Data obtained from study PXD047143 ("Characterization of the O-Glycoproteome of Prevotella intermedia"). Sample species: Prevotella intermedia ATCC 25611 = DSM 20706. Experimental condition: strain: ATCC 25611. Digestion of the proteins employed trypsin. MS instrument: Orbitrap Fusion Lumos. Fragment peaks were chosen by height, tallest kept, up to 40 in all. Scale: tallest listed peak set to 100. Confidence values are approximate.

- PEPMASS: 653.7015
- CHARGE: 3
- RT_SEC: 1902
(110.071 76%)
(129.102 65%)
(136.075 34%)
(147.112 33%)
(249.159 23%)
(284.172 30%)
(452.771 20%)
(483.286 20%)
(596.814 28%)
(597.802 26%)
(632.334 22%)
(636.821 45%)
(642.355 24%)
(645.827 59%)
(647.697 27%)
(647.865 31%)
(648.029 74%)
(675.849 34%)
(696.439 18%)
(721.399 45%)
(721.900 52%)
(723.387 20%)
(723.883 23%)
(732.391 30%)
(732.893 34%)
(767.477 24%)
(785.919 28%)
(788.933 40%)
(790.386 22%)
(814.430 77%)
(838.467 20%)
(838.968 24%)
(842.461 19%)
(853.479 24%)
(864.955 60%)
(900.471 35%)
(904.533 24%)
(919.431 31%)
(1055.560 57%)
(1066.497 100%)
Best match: [+26.0157]-QVYRPGQTVHASLLVHK [moderate, 65%]
Neutral mass: 1958.083 Da
Peak identities: immonium H (110.071) | y1-18 (129.102) | immonium Y (136.075) | y1 (147.112) | y2 (284.172) | y8^2 (452.771) | b10^2 (596.814) | b11^2 (632.334) | p-18^3 (647.697) | p-17^3 (648.029) | b12^2 (675.849) | y6 (696.439) | b13-18^2 (723.387) | b13-17^2 (723.883) | b13^2 (732.391) | b13^2+i (732.893) | y7 (767.477) | b14^2 (788.933) | b15^2 (838.467) | b15^2+i (838.968) | y15^2 (853.479) | y8 (904.533) | b9 (1055.560)